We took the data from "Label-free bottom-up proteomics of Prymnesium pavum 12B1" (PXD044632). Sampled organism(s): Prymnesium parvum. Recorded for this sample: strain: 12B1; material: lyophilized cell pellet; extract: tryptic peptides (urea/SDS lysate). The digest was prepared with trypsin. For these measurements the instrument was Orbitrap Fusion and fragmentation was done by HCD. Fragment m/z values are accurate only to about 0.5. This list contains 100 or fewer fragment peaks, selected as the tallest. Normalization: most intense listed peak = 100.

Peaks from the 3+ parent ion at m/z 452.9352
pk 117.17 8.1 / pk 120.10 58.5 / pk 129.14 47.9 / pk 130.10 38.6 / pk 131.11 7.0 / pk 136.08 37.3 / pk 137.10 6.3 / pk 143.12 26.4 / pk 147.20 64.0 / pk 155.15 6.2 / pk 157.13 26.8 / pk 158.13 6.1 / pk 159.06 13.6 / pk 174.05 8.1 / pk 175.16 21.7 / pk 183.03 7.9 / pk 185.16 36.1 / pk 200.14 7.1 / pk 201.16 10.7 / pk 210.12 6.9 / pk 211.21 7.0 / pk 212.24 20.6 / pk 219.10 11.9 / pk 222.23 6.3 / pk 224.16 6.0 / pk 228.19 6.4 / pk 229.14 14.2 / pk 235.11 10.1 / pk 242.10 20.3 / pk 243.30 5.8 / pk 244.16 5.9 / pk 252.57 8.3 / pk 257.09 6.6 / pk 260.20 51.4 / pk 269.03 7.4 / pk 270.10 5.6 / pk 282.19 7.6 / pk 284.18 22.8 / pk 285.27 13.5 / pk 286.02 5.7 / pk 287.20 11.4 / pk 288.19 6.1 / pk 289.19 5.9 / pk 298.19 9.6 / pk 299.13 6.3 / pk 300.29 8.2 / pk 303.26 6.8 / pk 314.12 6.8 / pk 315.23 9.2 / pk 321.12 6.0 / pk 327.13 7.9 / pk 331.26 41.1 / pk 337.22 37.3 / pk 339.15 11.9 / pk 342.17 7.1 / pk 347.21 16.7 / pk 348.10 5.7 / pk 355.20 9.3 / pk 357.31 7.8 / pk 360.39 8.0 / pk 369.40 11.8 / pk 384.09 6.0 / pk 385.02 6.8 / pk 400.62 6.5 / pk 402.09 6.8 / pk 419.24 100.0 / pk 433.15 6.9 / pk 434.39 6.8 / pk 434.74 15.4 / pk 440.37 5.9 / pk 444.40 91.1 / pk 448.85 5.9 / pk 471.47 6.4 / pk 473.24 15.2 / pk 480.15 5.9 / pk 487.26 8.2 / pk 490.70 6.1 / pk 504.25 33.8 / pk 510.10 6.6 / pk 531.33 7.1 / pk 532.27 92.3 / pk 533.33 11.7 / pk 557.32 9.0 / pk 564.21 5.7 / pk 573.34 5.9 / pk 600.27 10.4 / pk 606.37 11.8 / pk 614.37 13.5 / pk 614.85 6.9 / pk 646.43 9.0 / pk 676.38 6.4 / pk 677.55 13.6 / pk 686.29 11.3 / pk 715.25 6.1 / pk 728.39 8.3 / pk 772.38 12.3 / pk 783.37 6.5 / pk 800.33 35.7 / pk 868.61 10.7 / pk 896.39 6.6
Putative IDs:
  FRDLPNGILALK 0.98
Modified residues: none; Formula: C63H105N17O16; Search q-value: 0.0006; Neutral mass: 1355.784 Da; Residues whose order the peaks leave open: F1-D3
Explained peaks: 419.24 b3 | 532.27 b4 | 444.40 y4 | 147.20 y1 | 120.10 F immonium | 260.20 y2 | 129.14 y1-H2O | 331.26 y3 | 800.33 b7 | 614.37 y6 | 533.33 b4 isotope | 287.20 b2-NH3 | 315.23 b5²⁺ | 557.32 y5 | 728.39 y7